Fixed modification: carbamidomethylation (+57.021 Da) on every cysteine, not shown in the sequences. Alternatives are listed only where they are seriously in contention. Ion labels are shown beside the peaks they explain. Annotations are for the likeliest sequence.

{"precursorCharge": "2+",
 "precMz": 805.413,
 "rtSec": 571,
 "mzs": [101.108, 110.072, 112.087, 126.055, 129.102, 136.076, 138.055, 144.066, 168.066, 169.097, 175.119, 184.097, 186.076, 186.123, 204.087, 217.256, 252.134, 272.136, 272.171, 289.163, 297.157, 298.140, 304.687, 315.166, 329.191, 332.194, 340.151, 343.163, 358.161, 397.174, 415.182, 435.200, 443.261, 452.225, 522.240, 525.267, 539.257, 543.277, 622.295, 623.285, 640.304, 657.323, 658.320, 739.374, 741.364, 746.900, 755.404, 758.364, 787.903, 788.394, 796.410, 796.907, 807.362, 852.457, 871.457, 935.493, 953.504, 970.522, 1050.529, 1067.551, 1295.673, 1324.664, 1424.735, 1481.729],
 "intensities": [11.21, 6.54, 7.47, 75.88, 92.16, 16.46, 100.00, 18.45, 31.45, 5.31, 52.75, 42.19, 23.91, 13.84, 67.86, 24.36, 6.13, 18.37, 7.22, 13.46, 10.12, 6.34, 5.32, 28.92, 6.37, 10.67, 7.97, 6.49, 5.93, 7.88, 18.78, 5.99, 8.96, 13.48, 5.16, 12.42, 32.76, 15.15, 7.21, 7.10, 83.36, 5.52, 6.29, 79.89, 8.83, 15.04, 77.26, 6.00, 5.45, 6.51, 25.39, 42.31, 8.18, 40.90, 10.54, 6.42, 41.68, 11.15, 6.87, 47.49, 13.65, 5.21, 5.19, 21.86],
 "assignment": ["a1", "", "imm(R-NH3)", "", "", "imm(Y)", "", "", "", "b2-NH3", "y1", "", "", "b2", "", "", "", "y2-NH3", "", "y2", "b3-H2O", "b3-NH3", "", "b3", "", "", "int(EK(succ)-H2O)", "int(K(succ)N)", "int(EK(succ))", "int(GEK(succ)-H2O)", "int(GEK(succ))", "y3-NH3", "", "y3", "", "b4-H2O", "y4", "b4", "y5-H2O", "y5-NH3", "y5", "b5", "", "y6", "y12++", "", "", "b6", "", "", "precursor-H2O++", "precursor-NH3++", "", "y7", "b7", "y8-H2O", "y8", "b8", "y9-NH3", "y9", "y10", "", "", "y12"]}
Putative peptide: KGEK(succ)NTIVTSYNR (99%)
PTMs: succinylation on K4
Formula: C68H112N20O25
Theoretical neutral mass: 1608.8107 Da
Matched intensity: 54%
Backbone bonds with an ion: 12 of 12
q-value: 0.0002
Protein: Aconitate hydratase, mitochondrial (Aco2, Q99KI0)
Protein positions: 462-474
Residues whose order the peaks leave open: none

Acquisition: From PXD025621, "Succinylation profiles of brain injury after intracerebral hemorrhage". Sampled organism(s): Mus musculus. The sample: strain: C57BL/6; material: brain tissue; treatment: sham (saline injection); time: 3 days after surgery; extract: succinyllysine-enriched peptides. Digestion protease: trypsin. Measured on Q Exactive HF (HCD).